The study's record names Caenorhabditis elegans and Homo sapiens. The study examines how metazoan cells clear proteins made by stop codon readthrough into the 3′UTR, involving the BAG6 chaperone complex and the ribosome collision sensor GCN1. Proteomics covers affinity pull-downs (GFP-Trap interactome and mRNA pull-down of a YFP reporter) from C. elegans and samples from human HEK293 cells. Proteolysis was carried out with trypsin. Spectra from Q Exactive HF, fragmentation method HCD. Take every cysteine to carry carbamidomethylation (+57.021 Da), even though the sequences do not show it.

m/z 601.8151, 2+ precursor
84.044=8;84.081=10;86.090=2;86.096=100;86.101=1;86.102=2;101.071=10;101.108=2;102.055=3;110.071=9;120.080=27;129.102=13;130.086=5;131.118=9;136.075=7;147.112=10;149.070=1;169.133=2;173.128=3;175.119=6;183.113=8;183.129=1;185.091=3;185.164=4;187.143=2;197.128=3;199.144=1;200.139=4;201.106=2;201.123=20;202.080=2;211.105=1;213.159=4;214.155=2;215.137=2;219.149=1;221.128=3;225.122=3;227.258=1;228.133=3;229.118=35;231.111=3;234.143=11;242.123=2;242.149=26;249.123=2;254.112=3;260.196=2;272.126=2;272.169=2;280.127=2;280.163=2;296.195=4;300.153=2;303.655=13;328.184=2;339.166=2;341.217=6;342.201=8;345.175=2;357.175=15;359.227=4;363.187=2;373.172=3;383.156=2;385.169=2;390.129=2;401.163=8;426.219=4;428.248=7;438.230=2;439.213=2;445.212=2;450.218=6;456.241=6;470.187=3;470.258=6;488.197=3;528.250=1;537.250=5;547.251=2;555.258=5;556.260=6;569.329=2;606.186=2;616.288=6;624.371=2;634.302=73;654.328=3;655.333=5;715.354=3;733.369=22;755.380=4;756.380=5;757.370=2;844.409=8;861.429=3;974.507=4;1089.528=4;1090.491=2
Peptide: IDLQVPSSESK [firm]
Chemical formula: C51H87N13O20; Precursor error: -2.8 ppm; Explained intensity: 68%; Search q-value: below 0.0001; Source protein: RNA polymerase-associated protein RTF1 homolog (RTF1, Q92541); Position in protein: 668-678; Taxon: Homo sapiens; Neutral mass: 1201.616 Da
Fragment matches: {"84.044": "imm E-H2O", "84.081": "imm K-NH3", "86.096": "imm L/I", "101.071": "imm Q", "101.108": "imm K", "102.055": "imm E", "129.102": "y(1)-H2O", "130.086": "y(1)-NH3", "147.112": "y(1)", "169.133": "internal VP-CO", "185.091": "internal PS", "197.128": "internal VP", "200.139": "internal QV-CO", "201.123": "a(2)", "211.105": "b(2)-H2O", "214.155": "internal LQ-CO", "228.133": "internal QV", "229.118": "b(2)", "234.143": "y(2)", "242.149": "internal LQ", "341.217": "internal LQV", "342.201": "b(3)", "345.175": "y(3)-H2O", "357.175": "internal DLQ", "363.187": "y(3)", "401.163": "internal PSSE", "450.218": "y(4)", "456.241": "internal DLQV", "470.258": "b(4)", "488.197": "internal PSSES", "537.250": "y(5)", "569.329": "b(5)", "616.288": "y(6)-H2O", "634.302": "y(6)", "715.354": "y(7)-H2O", "733.369": "y(7)", "844.409": "y(8)-NH3", "861.429": "y(8)", "974.507": "y(9)", "1089.528": "y(10)"}